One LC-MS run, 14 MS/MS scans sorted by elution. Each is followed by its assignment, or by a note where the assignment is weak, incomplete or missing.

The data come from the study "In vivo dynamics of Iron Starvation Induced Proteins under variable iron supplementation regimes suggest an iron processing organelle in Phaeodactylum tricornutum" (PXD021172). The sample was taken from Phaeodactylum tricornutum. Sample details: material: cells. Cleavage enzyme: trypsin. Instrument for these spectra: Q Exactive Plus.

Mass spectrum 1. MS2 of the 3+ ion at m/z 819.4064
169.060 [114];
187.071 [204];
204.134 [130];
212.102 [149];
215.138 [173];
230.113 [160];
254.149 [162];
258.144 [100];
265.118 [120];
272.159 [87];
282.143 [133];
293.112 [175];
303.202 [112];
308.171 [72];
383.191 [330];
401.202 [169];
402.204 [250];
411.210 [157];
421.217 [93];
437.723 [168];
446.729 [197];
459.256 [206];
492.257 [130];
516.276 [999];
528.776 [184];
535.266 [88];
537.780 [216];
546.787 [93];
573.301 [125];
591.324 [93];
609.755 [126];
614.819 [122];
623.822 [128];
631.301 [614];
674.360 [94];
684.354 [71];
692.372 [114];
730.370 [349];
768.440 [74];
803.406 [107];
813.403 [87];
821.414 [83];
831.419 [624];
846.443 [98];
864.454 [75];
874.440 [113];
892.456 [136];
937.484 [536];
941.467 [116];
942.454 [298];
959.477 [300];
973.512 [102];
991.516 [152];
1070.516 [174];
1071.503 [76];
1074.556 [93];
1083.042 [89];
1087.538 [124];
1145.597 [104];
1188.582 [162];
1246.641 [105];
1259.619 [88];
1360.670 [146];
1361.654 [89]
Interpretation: EGLMTTVH[+57.0215]AVTATQQTVDGPSQK, probability 0.50; or EGLM[+57.0215]TTVHAVTATQQTVDGPSQK, probability 0.10
Matched peaks (top candidate):
| m/z | ion |
|---|---|
| 459.256 | y4+ |
| 516.276 | y5+ |
| 631.301 | y6+ |
| 730.370 | y7+ |
| 831.419 | y8+ |
| 959.477 | y9+ |
| 1087.538 | y10+ |
| 1188.582 | y11+ |
| 1259.619 | y12+ |
| 1360.670 | y13+ |
| 187.071 | b2+ |
| 813.403 | b15++ |
| 258.144 | y2-NH3+ |
| 941.467 | y9-H2O+ |
| 942.454 | y9-NH3+ |
| 1070.516 | y10-NH3+ |
| 535.266 | y10-H2O++ |
| 169.060 | b2-H2O+ |
| 282.143 | b3-H2O+ |
| 272.159 | a3+ |
| 212.102 | int TQ-H2O |
| 230.113 | int TQ |

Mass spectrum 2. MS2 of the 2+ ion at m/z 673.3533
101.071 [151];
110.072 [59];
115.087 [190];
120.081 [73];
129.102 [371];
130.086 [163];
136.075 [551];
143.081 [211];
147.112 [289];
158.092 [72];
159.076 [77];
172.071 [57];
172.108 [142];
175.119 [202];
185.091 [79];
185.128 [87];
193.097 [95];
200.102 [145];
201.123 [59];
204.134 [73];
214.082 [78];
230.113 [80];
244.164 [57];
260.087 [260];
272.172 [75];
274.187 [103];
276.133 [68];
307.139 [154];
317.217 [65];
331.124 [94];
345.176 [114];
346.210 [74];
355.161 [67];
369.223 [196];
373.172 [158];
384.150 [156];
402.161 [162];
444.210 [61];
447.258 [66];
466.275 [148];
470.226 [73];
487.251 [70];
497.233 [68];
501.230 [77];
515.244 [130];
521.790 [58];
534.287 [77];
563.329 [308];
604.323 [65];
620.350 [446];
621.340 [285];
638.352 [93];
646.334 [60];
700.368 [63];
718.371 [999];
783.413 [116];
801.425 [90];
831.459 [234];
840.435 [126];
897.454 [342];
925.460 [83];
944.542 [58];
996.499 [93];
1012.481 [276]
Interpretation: AASGN[+0.9840]IIPSSTGAAK, probability 0.98
Bonds covered: 9 of 14 | Species: Phaeodactylum tricornutum
Matched peaks:
| m/z | ion |
|---|---|
| 147.112 | y1+ |
| 346.210 | y4+ |
| 447.258 | y5+ |
| 534.287 | y6+ |
| 718.371 | y8+ |
| 831.459 | y9+ |
| 944.542 | y10+ |
| 143.081 | b2+ |
| 230.113 | b3+ |
| 402.161 | b5+ |
| 515.244 | b6+ |
| 129.102 | y1-H2O+ |
| 130.086 | y1-NH3+ |
| 201.123 | y2-NH3+ |
| 700.368 | y8-H2O+ |
| 384.150 | b5-H2O+ |
| 497.233 | b6-H2O+ |
| 115.087 | a2+ |
| 487.251 | a6+ |
| 200.102 | int GAA |
| 260.087 | int SGN[+0.9840] |
| 331.124 | int ASGN[+0.9840] |
| 373.172 | int SGN[+0.9840]I |
| 501.230 | int PSSTGA |

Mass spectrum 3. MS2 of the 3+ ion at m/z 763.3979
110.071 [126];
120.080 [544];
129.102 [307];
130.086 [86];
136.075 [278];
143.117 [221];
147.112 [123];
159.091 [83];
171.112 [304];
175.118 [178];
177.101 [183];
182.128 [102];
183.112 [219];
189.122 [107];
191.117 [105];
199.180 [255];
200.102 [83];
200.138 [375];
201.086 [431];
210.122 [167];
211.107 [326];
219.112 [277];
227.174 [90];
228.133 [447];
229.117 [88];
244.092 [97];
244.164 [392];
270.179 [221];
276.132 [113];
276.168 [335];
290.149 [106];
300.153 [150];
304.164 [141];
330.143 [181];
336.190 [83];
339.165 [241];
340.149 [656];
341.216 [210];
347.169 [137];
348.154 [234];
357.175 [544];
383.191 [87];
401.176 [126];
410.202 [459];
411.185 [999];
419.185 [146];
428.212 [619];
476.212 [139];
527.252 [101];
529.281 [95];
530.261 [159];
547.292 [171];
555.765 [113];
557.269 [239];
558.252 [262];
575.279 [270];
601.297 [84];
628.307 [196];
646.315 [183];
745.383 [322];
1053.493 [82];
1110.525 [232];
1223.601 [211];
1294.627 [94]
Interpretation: IINEPTAAAIAYGLDQKGE[+57.0215]EK, probability 0.15; or IINEPTAAAIAYGLD[+57.0215]QKGEEK, probability 0.10; or IINEPTAAAIAYGLDQKGEE[+57.0215]K, probability 0.10
Matched peaks (top candidate):
| m/z | ion |
|---|---|
| 147.112 | y1+ |
| 1223.601 | y10+ |
| 1294.627 | y11+ |
| 227.174 | b2+ |
| 341.216 | b3+ |
| 129.102 | y1-H2O+ |
| 130.086 | y1-NH3+ |
| 199.180 | a2+ |
| 136.075 | imm. Y |

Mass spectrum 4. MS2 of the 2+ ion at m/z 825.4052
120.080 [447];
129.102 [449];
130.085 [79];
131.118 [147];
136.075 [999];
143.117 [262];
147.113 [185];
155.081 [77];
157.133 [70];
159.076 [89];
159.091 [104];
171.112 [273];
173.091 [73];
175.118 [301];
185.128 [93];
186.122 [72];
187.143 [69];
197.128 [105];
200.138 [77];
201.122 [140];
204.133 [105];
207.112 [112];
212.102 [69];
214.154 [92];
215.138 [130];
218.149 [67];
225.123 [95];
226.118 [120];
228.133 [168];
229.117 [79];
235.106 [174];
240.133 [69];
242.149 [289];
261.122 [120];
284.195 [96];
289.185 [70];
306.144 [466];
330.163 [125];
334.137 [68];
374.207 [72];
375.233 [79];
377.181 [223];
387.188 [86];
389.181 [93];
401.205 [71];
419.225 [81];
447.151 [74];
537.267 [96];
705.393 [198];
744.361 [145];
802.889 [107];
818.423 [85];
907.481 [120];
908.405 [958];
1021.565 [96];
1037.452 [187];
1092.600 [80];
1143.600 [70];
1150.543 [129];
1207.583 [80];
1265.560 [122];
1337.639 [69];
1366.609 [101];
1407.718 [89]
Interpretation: AVLTDLEPGTM[+31.9898]DSIR, probability 0.85
Bonds covered: 8 of 14
Matched peaks:
| m/z | ion |
|---|---|
| 175.118 | y1+ |
| 375.233 | y3+ |
| 908.405 | y8+ |
| 1037.452 | y9+ |
| 1150.543 | y10+ |
| 1265.560 | y11+ |
| 1366.609 | y12+ |
| 171.112 | b2+ |
| 284.195 | b3+ |
| 143.117 | a2+ |
| 330.163 | int LTD |

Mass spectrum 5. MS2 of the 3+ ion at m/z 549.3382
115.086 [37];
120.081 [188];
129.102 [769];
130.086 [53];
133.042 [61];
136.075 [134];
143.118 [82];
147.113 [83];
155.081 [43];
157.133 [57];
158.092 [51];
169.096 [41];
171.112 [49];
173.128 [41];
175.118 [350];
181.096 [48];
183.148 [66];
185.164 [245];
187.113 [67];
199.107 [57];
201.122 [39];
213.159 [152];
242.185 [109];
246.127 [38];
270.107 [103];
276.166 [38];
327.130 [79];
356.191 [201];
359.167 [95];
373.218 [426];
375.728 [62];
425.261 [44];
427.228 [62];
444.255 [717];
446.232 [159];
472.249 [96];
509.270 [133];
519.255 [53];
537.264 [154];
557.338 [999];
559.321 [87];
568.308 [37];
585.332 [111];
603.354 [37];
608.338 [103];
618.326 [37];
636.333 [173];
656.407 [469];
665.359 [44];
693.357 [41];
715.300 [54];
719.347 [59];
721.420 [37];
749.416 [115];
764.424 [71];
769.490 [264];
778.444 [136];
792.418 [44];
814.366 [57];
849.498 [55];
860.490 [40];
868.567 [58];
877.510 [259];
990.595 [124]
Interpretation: LKPGDGPIVLVLAPTR, probability 0.98
Bonds covered: 11 of 15 | Species: Phaeodactylum tricornutum
Matched peaks:
| m/z | ion |
|---|---|
| 175.118 | y1+ |
| 276.166 | y2+ |
| 373.218 | y3+ |
| 187.113 | y3++ |
| 444.255 | y4+ |
| 557.338 | y5+ |
| 656.407 | y6+ |
| 769.490 | y7+ |
| 868.567 | y8+ |
| 242.185 | b2+ |
| 568.308 | b6+ |
| 665.359 | b7+ |
| 778.444 | b8+ |
| 877.510 | b9+ |
| 990.595 | b10+ |
| 158.092 | y1-NH3+ |
| 356.191 | y3-NH3+ |
| 427.228 | y4-NH3+ |
| 860.490 | b9-NH3+ |
| 155.081 | int PG |
| 169.096 | int AP |
| 171.112 | int PT-CO |
| 181.096 | int PT-H2O |
| 185.164 | int IV-CO |
| 199.107 | int PT |
| 213.159 | int IV |
| 270.107 | int PGD |
| 327.130 | int PGDG |
| 537.264 | int PGDGPI |

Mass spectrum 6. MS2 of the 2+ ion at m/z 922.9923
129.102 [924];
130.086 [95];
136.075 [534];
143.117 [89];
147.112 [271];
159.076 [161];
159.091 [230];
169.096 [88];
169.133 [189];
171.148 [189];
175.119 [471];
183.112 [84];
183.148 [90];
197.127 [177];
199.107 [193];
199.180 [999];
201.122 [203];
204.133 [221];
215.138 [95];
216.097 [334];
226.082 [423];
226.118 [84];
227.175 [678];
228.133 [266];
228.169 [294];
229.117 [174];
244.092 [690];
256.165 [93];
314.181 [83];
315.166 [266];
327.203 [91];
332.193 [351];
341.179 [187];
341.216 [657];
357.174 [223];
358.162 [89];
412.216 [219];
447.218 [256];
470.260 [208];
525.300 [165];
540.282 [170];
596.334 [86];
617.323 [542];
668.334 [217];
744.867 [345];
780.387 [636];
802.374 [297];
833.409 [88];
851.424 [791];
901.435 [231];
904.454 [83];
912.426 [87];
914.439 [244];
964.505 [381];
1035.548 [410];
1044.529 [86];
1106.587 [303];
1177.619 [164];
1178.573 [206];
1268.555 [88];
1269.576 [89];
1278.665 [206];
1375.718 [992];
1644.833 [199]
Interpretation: unknown

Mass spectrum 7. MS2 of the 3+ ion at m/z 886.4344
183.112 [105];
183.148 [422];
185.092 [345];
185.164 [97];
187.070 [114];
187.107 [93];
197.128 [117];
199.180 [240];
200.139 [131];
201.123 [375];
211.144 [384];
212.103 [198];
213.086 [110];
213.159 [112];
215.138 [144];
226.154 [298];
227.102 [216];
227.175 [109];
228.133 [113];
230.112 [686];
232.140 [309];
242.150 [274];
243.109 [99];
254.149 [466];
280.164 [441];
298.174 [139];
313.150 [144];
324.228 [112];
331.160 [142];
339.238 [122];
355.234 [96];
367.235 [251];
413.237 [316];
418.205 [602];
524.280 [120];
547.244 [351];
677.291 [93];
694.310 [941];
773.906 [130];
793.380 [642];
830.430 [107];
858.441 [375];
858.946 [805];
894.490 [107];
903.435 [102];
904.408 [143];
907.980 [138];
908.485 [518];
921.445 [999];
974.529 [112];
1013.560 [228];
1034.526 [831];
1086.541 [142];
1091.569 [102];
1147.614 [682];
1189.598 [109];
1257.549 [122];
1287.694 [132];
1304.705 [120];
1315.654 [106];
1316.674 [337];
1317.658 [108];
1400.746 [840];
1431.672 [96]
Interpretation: TQTFSTYADNQPGVLIQVFEGE[+57.0215]R, probability 0.25
Matched peaks:
| m/z | ion |
|---|---|
| 418.205 | y3+ |
| 547.244 | y4+ |
| 694.310 | y5+ |
| 793.380 | y6+ |
| 921.445 | y7+ |
| 1034.526 | y8+ |
| 1147.614 | y9+ |
| 1400.746 | y12+ |
| 230.112 | b2+ |
| 331.160 | b3+ |
| 1257.549 | b11+ |
| 677.291 | y5-NH3+ |
| 903.435 | y7-H2O+ |
| 904.408 | y7-NH3+ |
| 212.103 | b2-H2O+ |
| 213.086 | b2-NH3+ |
| 313.150 | b3-H2O+ |
| 185.164 | int VL-CO |
| 187.070 | int AD |
| 199.180 | int LI-CO |
| 200.139 | int QV-CO |
| 213.159 | int VL |
| 227.175 | int LI |
| 228.133 | int QV |
| 242.150 | int IQ |
| 243.109 | int NQ |
| 254.149 | int PGV |
| 355.234 | int LIQ |
| 367.235 | int PGVL |

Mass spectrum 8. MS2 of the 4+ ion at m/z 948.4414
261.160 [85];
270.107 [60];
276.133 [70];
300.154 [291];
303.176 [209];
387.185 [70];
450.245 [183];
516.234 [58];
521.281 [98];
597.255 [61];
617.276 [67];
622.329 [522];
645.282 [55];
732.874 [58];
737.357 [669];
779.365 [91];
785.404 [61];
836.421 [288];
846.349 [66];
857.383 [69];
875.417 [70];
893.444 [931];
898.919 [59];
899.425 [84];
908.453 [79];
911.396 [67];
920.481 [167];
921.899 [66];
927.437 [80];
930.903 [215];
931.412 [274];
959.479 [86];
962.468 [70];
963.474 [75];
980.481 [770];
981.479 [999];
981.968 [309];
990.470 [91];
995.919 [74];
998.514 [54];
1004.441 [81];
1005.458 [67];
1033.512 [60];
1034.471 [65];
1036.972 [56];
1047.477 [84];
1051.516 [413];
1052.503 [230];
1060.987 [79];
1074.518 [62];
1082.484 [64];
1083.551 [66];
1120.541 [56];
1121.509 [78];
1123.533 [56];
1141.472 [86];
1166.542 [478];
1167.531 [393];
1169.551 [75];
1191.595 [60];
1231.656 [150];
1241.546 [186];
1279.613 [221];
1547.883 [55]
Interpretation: AVETDEAM[+15.9949]AFSEQHNLAFIETSALDASGVDTAFQR picked at isotope +3, probability 0.80; or AVETDEAMAFSEQH[+15.9949]NLAFIETSALDASGVDTAFQR picked at isotope +3, probability 0.15
Species: Phaeodactylum tricornutum
Matched peaks (top candidate):
| m/z | ion |
|---|---|
| 303.176 | y2+ |
| 450.245 | y3+ |
| 521.281 | y4+ |
| 622.329 | y5+ |
| 737.357 | y6+ |
| 836.421 | y7+ |
| 893.444 | y8+ |
| 980.481 | y9+ |
| 1051.516 | y10+ |
| 1166.542 | y11+ |
| 1279.613 | y12+ |
| 300.154 | b3+ |
| 516.234 | b5+ |
| 930.903 | b17++ |
| 1004.441 | b18++ |
| 1060.987 | b19++ |
| 962.468 | y9-H2O+ |
| 1033.512 | y10-H2O+ |
| 921.899 | b17-H2O++ |
| 995.919 | b18-NH3++ |
| 261.160 | int FI |
| 276.133 | int FQ |
| 387.185 | int SALD |
| 931.412 | b17++ isotope |
| 963.474 | y9-H2O+ isotope |
| 981.479 | y9+ isotope |

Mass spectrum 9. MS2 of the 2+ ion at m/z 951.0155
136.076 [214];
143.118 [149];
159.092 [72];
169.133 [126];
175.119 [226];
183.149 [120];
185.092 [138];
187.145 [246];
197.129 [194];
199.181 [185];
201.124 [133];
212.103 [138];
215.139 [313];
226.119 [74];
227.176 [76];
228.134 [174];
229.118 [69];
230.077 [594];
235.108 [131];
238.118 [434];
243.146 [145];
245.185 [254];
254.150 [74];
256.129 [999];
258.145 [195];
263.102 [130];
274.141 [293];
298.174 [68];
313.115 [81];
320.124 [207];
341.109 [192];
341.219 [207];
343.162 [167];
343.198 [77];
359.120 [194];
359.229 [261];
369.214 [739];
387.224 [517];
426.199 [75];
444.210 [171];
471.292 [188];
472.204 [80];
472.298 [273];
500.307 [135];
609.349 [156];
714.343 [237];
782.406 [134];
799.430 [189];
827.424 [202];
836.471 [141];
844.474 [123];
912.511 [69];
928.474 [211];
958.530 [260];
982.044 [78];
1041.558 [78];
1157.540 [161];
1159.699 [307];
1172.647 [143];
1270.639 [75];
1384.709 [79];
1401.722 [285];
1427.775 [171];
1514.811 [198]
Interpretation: ATTLINDTINKLEGD[+57.0215]LL, probability 0.65
Matched peaks:
| m/z | ion |
|---|---|
| 245.185 | y2+ |
| 844.474 | y7+ |
| 958.530 | y8+ |
| 1172.647 | y10+ |
| 1401.722 | y12+ |
| 1514.811 | y13+ |
| 274.141 | b3+ |
| 387.224 | b4+ |
| 500.307 | b5+ |
| 1427.775 | b13+ |
| 227.176 | y2-H2O+ |
| 1270.639 | y11-NH3+ |
| 1384.709 | y12-NH3+ |
| 256.129 | b3-H2O+ |
| 369.214 | b4-H2O+ |
| 359.229 | a4+ |
| 341.109 | int EGD[+57.0215]-H2O |
| 341.219 | int LIN |
| 343.162 | int IND |
| 359.120 | int EGD[+57.0215] |
| 444.210 | int INDT |
| 472.204 | int LEGD[+57.0215] |

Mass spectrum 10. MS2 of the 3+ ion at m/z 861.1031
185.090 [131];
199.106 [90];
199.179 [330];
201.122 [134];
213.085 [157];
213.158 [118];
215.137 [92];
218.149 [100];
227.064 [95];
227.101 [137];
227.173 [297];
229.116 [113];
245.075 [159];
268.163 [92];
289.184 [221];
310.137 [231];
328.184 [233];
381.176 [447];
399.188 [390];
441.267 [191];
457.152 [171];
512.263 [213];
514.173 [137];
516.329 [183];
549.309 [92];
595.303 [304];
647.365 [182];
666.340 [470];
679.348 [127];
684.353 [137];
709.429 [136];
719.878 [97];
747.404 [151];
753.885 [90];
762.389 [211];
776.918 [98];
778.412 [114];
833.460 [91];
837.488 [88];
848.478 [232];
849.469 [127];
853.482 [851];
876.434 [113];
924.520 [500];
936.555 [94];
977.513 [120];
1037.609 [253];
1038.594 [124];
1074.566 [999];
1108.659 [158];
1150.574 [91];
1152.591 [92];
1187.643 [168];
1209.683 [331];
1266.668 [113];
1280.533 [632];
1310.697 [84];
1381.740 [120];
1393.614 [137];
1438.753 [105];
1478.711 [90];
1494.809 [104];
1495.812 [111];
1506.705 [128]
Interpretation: RVFIMDNC[+57.0215]EDILPEWLQFVR picked at isotope +1, probability 0.90
Bonds covered: 10 of 19 | Species: Phaeodactylum tricornutum
Matched peaks:
| m/z | ion |
|---|---|
| 549.309 | y4+ |
| 848.478 | y6+ |
| 977.513 | y7+ |
| 1074.566 | y8+ |
| 1187.643 | y9+ |
| 516.329 | b4+ |
| 647.365 | b5+ |
| 762.389 | b6+ |
| 876.434 | b7+ |
| 1280.533 | b10+ |
| 1393.614 | b11+ |
| 1506.705 | b12+ |
| 1478.711 | a12+ |

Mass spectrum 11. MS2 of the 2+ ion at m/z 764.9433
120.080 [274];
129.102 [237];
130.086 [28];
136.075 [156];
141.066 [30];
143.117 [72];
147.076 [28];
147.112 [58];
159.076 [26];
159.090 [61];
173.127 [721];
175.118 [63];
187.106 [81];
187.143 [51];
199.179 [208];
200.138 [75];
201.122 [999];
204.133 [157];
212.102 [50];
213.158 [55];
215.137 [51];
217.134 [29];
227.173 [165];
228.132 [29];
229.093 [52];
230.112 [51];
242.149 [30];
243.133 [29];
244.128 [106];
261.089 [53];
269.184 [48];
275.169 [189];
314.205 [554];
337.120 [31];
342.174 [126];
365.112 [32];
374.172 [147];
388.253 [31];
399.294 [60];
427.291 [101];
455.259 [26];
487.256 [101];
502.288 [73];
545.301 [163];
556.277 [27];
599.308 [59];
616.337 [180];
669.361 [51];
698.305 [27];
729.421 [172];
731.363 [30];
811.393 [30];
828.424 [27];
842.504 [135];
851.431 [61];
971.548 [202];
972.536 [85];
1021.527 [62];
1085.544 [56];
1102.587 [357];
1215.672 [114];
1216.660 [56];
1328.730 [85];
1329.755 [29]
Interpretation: unassigned

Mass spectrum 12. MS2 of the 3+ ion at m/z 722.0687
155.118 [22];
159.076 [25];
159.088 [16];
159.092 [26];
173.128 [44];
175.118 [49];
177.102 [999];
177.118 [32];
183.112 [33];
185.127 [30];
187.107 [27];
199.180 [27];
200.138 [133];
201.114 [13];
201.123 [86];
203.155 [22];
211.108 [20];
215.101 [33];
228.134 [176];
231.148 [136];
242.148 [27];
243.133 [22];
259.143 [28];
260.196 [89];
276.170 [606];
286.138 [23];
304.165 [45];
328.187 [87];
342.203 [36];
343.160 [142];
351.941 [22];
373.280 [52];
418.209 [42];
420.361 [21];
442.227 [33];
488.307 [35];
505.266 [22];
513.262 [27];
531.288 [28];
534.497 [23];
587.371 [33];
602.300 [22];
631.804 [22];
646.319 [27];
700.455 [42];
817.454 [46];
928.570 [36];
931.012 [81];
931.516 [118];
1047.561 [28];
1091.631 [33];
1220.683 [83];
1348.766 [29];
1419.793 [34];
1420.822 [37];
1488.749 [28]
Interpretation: [+57.0215]-FVNLDVAKEYDLLVDLIK, probability 0.70
Matched peaks:
| m/z | ion |
|---|---|
| 260.196 | y2+ |
| 373.280 | y3+ |
| 488.307 | y4+ |
| 587.371 | y5+ |
| 700.455 | y6+ |
| 928.570 | y8+ |
| 1091.631 | y9+ |
| 1220.683 | y10+ |
| 1348.766 | y11+ |
| 1419.793 | y12+ |
| 817.454 | y14++ |
| 931.012 | y16++ |
| 304.165 | b2+ |
| 418.209 | b3+ |
| 531.288 | b4+ |
| 646.319 | b5+ |
| 177.102 | a1+ |
| 276.170 | a2+ |
| 187.107 | int DV-CO |
| 200.138 | int AK |
| 215.101 | int DV |
| 228.134 | int NL |
| 286.138 | int DVA |
| 328.187 | int LDV |
| 342.203 | int DLL |
| 343.160 | int NLD |
| 442.227 | int VNLD |
| 505.266 | int YDLL |
| 931.516 | y16++ isotope |

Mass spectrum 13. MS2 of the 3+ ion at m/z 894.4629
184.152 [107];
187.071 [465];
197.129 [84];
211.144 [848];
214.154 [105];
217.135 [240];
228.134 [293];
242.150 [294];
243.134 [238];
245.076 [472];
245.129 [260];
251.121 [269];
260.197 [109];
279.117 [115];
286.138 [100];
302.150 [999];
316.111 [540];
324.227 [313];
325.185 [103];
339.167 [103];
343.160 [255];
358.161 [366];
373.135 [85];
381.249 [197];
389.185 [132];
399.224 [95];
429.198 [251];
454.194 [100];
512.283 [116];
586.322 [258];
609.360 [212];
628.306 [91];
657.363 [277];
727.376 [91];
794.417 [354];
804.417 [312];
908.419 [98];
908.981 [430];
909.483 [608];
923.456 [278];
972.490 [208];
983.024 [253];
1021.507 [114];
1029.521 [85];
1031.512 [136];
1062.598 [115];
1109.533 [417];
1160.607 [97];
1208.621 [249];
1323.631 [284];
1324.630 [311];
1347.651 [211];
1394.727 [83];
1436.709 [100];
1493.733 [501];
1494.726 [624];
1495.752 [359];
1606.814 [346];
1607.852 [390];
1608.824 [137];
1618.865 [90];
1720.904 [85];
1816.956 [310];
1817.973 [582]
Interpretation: GVADEIMFPILGLDVWEHAYYLK picked at isotope +2, probability 0.99
Bonds covered: 14 of 22 | Species: Phaeodactylum tricornutum
Matched peaks:
| m/z | ion |
|---|---|
| 260.197 | y2+ |
| 586.322 | y4+ |
| 657.363 | y5+ |
| 794.417 | y6+ |
| 923.456 | y7+ |
| 1109.533 | y8+ |
| 1208.621 | y9+ |
| 1323.631 | y10+ |
| 1436.709 | y11+ |
| 1493.733 | y12+ |
| 1606.814 | y13+ |
| 1816.956 | y15+ |
| 908.981 | y15++ |
| 228.134 | b3+ |
| 343.160 | b4+ |
| 454.194 | b5-H2O+ |
| 286.138 | int VAD |
| 316.111 | int ADE |
| 324.227 | int PIL |
| 358.161 | int DEI |
| 381.249 | int PILG |
| 399.224 | int LGLD |
| 429.198 | int ADEI |
| 609.360 | int PILGLD |
| 909.483 | y15++ isotope |
| 1324.630 | y10+ isotope |
| 1494.726 | y12+ isotope |
| 1817.973 | y15+ isotope |

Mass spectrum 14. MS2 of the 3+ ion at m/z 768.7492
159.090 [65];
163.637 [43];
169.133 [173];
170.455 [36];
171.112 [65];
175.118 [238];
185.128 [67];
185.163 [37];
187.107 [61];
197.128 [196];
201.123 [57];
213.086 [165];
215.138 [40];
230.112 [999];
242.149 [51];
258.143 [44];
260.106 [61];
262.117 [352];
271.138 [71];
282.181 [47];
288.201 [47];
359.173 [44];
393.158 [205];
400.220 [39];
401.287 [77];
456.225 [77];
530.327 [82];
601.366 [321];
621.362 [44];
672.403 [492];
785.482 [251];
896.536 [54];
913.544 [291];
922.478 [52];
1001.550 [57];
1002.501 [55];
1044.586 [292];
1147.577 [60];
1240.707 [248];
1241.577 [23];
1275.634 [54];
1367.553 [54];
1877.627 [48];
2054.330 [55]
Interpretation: FNMLAGGTGITPVMQIAAEILR picked at isotope +1, probability 0.99
Bonds covered: 12 of 21 | Species: Phaeodactylum tricornutum
Matched peaks:
| m/z | ion |
|---|---|
| 175.118 | y1+ |
| 288.201 | y2+ |
| 401.287 | y3+ |
| 530.327 | y4+ |
| 601.366 | y5+ |
| 672.403 | y6+ |
| 785.482 | y7+ |
| 913.544 | y8+ |
| 1044.586 | y9+ |
| 1240.707 | y11+ |
| 262.117 | b2+ |
| 393.158 | b3+ |
| 169.133 | int PV-CO |
| 171.112 | int GI |
| 185.128 | int LA |
| 197.128 | int PV |
| 215.138 | int IT |
| 242.149 | int QI |
| 260.106 | int MQ |
| 359.173 | int NML |
| 456.225 | int PVMQ |